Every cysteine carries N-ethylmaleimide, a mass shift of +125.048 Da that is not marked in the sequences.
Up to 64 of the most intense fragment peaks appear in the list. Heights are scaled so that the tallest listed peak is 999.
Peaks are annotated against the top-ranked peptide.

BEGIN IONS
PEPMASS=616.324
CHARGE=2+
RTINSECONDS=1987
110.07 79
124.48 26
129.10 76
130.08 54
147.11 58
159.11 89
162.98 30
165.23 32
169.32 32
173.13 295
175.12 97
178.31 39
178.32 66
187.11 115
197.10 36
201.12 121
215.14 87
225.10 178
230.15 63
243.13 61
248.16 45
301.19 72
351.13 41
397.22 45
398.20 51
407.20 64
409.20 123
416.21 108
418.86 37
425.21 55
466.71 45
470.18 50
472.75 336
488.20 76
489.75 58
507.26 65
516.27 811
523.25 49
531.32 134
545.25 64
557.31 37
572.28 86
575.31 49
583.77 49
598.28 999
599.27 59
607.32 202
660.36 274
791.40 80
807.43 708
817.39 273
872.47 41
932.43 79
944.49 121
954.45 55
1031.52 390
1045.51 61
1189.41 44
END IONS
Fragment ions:
175.12,y1
531.32,y5
660.36,y6
807.43,y7
944.49,y8
472.75,y8²⁺
1031.52,y9
516.27,y9²⁺
201.12,b2
425.21,b4
572.28,b5
507.26,y9-H2O²⁺
407.20,b4-H2O
173.13,a2
397.22,a4
607.32,parent-H2O²⁺
159.11,internal VS-CO
187.11,internal VS
197.10,internal SH-CO
215.14,internal TI
225.10,internal SH
110.07,H immonium
Likeliest peptide: TVSHFETIAAR 99%
PTMs: none
Matched intensity: 58%
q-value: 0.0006
Neutral mass: 1230.633 Da

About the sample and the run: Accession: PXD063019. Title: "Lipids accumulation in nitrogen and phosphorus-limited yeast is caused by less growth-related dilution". The study covers Yarrowia lipolytica and Rhodotorula toruloides. The sample: strain: IFO0880; material: cells; method: label-free data-dependent acquisition, Orbitrap Fusion Lumos. Digestion of the proteins employed trypsin. Fragmentation = HCD.